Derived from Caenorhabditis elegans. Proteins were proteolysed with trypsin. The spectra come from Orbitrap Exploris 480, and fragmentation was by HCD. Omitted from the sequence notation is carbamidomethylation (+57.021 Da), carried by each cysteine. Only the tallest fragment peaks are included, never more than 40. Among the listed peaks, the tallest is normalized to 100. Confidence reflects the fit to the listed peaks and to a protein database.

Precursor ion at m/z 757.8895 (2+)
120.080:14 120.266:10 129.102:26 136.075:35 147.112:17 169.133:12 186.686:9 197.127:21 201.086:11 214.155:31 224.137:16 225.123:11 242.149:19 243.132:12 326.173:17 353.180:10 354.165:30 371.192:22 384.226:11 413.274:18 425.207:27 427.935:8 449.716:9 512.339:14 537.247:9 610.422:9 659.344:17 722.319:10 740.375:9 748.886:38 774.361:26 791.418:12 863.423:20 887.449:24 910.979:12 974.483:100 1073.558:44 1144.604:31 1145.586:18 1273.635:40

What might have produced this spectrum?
{"QLEAVSIDEQNLR": 0.90}

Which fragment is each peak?
- 201.09: int EA
- 214.16: a2
- 224.14: b2-H2O
- 225.12: b2-NH3
- 242.15: b2
- 243.13: int LE
- 353.18: b3-H2O
- 354.17: b3-NH3
- 371.19: b3
- 425.21: b4-NH3
- 659.34: y5
- 748.89: precursor-H2O++
- 774.36: y6
- 887.45: y7
- 974.48: y8
- 1073.56: y9
- 1144.60: y10
- 1273.64: y11

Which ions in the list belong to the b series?
b2 and b3.